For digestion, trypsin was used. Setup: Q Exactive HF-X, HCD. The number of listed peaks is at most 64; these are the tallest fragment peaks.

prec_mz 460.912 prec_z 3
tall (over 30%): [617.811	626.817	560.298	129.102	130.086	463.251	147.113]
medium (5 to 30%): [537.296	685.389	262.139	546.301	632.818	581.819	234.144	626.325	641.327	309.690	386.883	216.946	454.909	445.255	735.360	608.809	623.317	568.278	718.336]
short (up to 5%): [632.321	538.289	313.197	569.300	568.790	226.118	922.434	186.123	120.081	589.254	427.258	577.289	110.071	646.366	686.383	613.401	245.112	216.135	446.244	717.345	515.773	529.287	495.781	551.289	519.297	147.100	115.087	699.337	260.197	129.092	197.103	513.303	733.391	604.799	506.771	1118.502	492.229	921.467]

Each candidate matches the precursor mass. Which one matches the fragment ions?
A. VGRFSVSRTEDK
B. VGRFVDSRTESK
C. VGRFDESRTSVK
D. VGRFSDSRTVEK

A, VGRFSVSRTEDK. Ion types: b and y; matched: 13 for A, 6 for B, 6 for C and 5 for D.

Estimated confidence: confident
Fragment assignments:
| m/z | ion |
|---|---|
| 120.081 | imm(F) |
| 129.102 | a2 |
| 130.086 | y1-NH3 |
| 147.113 | y1 |
| 245.112 | y2-NH3 |
| 262.139 | y2 |
| 313.197 | b3 |
| 445.255 | b8++ |
| 454.909 | precursor-H2O+++ |
| 492.229 | y4 |
| 495.781 | b9++ |
| 529.287 | b5-H2O |
| 551.289 | b10-H2O++ |
| 560.298 | b10++ |
| 608.809 | b11-H2O++ |
| 617.811 | b11++ |
| 632.321 | y11-H2O++ |
| 632.818 | y11-NH3++ |
| 641.327 | y11++ |
| 646.366 | b6 |
| 717.345 | y6-H2O |
| 718.336 | y6-NH3 |
| 733.391 | b7 |
| 735.360 | y6 |
| 921.467 | y8 |